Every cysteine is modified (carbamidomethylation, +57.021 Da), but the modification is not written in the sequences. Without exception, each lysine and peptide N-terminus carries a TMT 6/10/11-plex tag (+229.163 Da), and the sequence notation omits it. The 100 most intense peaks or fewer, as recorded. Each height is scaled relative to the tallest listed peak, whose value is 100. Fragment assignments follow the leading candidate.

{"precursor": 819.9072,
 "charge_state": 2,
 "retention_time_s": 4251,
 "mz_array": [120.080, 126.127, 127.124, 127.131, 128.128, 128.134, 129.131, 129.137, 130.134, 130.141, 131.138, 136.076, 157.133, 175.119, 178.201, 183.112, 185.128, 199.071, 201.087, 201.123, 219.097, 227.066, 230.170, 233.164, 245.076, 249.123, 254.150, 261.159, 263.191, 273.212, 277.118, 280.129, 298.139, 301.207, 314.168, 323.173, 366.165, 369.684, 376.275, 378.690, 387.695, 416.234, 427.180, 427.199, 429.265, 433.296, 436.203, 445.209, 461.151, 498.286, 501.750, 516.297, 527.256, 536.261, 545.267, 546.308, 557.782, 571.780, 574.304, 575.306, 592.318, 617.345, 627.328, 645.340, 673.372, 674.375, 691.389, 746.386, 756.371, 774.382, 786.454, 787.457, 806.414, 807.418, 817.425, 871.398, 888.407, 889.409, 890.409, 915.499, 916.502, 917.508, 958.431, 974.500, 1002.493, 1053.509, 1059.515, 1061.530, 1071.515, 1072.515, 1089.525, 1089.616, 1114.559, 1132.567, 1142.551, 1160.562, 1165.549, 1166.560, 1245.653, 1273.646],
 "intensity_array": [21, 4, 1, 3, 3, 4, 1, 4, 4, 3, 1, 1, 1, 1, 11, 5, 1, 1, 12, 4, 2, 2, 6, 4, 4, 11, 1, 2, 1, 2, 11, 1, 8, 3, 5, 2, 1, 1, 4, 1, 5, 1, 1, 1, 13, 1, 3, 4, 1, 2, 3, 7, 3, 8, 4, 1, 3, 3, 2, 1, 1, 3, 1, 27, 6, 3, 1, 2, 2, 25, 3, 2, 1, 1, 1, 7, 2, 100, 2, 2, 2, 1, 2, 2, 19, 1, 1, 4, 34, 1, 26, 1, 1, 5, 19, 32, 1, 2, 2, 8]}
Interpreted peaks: imm(F) = 120.08, reporter = 126.13, reporter = 127.12, reporter = 127.13, reporter = 128.13, reporter = 128.13, reporter = 129.13, reporter = 129.14, reporter = 130.13, reporter = 130.14, reporter = 131.14, int AL-CO = 157.13, int LS-H2O = 183.11, int AL = 185.13, y2-H2O+ = 201.09, int LS = 201.12, y2+ = 219.10, int ED-H2O = 227.07, whole tag = 230.17, int LF-CO = 233.16, int ED = 245.08, int FE-CO = 249.12, int LF = 261.16, a1+ = 273.21, int FE = 277.12, b1+ = 301.21, y3+ = 366.17, b2+ = 429.27, int SEED = 461.15, b3-H2O+ = 498.29, b3+ = 516.30, a4+ = 617.35, b4-H2O+ = 627.33, b4+ = 645.34, a5+ = 746.39, b5-H2O+ = 756.37, b5+ = 774.38, b6-H2O+ = 871.40, b6+ = 889.41, b6+ isotope = 890.41, a7+ = 974.50, b7+ = 1002.49, a8+ = 1061.53, b8-H2O+ = 1071.52, b8-H2O+ isotope = 1072.52, b8+ = 1089.53, a9+ = 1132.57, b9-H2O+ = 1142.55, b9+ = 1160.56, a10+ = 1245.65, b10+ = 1273.65
Rank 1: AQSEEDLSALFEA, probability 0.99
PTMs: only the fixed ones; Formula: C68[13C]4H112N15[15N]O27; Calculated monoisotopic mass: 1637.7987 Da; Precursor mass error: +0.7 ppm; Matched intensity: 79%; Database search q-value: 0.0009; Neutral mass: 1637.800 Da; Specificity: one end was not made by the enzyme; Order taken from the database: E12-A13

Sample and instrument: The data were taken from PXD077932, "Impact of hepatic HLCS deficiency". The sample material stems from Mus musculus. The sample: run type: fraction series; material: liver; genotype: Hlcs floxed; time: 24 h fasted; tmt mix: eGFP-injected control and iCre-injected Hlcs liver knockout; fraction: 23. Digested with trypsin. Spectra from Orbitrap Fusion Lumos, fragmentation method HCD.